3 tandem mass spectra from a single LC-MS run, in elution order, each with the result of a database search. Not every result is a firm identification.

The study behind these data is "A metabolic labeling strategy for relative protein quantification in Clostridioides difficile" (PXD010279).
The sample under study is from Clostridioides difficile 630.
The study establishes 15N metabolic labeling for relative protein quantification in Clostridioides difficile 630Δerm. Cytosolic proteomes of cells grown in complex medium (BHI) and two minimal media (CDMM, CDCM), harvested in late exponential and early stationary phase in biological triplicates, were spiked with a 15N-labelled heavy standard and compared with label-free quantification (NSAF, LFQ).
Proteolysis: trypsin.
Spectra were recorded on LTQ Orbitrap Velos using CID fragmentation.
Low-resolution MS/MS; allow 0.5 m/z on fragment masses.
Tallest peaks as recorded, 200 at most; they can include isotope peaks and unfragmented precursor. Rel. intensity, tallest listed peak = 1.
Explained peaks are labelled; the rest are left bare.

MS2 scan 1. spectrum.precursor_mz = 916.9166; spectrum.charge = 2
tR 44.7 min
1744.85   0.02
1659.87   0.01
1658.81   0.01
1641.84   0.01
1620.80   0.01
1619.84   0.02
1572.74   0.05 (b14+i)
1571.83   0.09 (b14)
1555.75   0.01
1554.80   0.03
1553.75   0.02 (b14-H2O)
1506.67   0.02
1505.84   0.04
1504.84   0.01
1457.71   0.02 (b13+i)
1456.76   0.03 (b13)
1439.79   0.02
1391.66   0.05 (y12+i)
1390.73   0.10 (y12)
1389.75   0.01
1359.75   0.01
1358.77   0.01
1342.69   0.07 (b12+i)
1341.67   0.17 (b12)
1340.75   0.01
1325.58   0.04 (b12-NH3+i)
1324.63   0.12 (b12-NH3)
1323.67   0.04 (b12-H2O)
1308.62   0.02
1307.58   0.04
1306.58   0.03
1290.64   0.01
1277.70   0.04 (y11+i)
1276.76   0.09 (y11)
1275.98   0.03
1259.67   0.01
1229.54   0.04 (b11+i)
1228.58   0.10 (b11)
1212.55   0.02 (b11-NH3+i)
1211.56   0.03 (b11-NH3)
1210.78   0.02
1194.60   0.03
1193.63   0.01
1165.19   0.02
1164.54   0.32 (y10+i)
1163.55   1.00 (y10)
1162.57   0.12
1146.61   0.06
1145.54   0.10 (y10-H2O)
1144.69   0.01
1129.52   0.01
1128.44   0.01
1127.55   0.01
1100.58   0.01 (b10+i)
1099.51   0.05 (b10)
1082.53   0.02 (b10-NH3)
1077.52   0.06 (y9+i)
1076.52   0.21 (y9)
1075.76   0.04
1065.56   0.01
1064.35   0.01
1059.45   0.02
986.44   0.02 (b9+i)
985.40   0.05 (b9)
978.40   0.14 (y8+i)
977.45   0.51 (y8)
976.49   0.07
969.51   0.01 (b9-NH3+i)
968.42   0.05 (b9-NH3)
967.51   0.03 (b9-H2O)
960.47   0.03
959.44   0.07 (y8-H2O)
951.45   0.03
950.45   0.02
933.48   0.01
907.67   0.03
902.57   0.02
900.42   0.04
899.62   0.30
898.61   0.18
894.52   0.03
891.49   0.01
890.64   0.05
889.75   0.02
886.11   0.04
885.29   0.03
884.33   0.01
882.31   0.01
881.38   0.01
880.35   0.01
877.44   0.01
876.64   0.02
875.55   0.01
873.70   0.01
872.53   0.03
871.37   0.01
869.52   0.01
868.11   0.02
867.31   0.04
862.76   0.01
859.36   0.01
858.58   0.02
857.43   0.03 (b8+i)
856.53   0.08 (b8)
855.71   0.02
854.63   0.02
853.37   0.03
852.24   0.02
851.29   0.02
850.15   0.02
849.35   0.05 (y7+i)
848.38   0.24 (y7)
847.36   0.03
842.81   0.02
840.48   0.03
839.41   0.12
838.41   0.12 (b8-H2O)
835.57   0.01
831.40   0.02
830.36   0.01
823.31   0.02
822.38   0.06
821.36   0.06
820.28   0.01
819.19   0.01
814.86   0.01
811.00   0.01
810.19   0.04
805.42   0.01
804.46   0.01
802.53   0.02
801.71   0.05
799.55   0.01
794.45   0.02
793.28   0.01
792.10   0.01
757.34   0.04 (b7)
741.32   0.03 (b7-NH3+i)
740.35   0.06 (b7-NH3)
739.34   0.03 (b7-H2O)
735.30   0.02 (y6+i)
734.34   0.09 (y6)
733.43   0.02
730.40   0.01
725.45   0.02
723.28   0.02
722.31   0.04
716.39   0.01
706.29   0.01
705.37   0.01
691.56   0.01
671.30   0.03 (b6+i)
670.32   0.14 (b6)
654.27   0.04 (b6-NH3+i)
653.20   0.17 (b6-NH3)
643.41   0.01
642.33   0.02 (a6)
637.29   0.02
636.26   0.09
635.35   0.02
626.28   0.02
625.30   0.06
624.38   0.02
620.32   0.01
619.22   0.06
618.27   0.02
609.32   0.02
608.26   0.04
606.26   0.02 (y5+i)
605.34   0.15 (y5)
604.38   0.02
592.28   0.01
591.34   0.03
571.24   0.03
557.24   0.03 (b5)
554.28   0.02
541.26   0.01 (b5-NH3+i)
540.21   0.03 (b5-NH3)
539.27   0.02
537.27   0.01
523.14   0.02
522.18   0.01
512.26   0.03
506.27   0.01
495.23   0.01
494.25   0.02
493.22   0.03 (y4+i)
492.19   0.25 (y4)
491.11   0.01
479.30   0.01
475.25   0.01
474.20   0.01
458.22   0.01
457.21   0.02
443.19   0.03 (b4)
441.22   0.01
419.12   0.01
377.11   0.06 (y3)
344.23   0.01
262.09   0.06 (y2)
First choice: VNNDNISVENELN(+0.98)DSR
Certainty: confident, 98%
Modified residues: deamidation on N13; Elemental formula: C72H117N23O33; Precursor mass error: +0.1 ppm; Taxon: Clostridioides difficile; Measured neutral mass: 1831.819 Da

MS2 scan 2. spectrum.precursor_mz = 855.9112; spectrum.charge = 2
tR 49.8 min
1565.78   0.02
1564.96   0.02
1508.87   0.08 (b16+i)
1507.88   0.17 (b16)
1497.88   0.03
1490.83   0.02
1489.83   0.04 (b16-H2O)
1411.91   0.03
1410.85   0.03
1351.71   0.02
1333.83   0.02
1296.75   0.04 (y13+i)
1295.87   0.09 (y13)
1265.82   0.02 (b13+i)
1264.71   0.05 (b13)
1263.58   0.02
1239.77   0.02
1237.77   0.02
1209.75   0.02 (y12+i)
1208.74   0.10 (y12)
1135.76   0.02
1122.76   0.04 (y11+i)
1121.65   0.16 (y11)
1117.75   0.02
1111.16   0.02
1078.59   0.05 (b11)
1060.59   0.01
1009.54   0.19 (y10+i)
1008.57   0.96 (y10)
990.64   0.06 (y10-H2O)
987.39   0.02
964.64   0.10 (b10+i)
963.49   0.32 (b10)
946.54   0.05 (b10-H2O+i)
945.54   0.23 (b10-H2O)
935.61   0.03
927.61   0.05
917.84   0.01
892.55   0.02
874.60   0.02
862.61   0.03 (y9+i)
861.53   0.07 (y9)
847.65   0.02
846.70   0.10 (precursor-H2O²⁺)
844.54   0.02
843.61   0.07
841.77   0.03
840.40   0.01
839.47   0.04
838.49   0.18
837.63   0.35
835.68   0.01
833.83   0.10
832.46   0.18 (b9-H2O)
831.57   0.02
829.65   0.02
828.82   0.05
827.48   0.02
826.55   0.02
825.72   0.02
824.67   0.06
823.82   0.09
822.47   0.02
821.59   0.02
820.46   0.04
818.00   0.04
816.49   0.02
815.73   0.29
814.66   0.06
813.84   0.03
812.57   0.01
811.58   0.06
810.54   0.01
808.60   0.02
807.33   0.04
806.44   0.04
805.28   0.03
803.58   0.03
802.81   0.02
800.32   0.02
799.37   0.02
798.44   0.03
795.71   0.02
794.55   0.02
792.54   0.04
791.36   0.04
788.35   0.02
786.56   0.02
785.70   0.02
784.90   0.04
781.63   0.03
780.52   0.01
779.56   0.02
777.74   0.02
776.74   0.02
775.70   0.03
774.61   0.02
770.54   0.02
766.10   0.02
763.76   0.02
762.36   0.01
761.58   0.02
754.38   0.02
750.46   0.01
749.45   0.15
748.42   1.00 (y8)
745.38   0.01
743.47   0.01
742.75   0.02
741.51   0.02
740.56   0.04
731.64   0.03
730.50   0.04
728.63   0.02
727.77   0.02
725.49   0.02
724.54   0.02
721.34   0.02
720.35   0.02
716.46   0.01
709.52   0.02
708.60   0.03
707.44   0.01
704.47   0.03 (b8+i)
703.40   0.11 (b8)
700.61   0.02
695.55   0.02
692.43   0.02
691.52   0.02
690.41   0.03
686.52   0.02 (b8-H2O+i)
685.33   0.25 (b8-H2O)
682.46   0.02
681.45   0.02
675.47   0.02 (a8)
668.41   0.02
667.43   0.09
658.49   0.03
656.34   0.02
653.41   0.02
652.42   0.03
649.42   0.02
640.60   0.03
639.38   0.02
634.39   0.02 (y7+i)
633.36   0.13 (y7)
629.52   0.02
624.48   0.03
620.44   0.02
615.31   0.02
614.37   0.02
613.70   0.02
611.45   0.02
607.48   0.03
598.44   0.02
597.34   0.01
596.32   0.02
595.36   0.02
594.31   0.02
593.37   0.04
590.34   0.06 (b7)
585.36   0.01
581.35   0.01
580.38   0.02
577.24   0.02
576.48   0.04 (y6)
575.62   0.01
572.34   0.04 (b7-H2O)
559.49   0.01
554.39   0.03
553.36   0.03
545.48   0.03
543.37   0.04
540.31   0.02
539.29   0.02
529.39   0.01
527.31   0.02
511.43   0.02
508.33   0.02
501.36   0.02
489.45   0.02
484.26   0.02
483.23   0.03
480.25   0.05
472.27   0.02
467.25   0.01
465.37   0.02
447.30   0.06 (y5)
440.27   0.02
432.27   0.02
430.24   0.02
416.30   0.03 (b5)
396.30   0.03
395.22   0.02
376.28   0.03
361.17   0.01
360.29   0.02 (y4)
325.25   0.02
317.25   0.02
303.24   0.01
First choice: AAASDSSIFIN(+0.98)GESGVGK
Certainty: confident, 99%
Modified residues: deamidation on N11; Elemental formula: C72H115N19O29; Precursor mass error: -1.7 ppm; Taxon: Clostridioides difficile; Measured neutral mass: 1709.808 Da

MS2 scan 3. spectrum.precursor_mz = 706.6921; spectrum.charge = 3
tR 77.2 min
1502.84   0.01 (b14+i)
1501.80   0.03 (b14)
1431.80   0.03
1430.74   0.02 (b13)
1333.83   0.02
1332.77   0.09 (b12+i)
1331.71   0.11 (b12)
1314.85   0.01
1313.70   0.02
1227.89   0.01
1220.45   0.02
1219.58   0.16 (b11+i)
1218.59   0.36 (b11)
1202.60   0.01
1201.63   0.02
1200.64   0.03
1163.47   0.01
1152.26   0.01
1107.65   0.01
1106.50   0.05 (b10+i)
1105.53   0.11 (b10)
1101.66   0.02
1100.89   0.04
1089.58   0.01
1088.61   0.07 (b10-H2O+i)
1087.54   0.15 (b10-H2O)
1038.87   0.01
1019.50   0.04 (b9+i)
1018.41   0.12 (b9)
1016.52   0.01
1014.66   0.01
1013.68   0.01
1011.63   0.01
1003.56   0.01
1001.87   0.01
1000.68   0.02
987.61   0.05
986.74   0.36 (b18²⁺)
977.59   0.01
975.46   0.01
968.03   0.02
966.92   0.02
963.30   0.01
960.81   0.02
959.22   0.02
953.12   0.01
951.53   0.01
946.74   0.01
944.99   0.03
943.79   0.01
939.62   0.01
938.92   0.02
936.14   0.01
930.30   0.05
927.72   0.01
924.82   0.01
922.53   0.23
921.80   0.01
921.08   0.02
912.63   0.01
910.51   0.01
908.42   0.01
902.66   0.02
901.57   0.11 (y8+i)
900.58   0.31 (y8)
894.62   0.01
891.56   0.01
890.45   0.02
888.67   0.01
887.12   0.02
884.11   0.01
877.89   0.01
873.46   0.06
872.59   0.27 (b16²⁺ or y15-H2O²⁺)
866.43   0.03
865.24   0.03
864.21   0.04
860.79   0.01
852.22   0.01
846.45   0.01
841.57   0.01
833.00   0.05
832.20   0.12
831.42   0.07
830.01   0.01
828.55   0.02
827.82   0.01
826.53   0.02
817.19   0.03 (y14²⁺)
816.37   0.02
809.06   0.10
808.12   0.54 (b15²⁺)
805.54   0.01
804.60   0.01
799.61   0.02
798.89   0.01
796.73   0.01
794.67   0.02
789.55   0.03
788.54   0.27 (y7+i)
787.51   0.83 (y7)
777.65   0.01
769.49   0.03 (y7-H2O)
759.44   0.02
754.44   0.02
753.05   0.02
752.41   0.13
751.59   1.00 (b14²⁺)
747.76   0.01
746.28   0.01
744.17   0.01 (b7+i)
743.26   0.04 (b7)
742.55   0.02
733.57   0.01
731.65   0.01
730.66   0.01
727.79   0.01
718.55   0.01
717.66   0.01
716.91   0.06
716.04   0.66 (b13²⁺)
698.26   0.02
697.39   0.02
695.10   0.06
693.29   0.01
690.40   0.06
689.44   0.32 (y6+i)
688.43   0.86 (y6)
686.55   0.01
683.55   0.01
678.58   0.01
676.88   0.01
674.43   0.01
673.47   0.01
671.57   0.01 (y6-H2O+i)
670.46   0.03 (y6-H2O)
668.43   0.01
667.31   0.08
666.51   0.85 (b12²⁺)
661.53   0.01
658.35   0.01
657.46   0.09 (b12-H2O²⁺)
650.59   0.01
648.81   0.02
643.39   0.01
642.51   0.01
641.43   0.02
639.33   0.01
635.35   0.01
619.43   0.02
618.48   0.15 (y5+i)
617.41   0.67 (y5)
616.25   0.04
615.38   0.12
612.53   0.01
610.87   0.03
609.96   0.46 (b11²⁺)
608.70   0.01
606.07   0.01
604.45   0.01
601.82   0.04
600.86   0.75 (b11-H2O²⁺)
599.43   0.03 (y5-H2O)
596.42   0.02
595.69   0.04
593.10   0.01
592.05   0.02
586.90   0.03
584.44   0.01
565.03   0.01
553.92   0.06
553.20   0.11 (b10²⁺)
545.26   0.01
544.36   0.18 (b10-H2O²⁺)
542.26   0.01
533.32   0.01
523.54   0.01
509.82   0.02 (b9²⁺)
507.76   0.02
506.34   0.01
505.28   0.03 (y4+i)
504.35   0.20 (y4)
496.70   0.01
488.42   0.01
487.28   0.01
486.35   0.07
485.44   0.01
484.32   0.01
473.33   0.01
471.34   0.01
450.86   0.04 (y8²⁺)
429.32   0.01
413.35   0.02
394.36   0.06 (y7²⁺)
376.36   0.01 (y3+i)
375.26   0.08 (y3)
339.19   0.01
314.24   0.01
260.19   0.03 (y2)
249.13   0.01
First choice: GN(-17.03)SDEEKFQSLLVAIEDLK
Certainty: leaning, 70%
Measured neutral mass: 2117.054 Da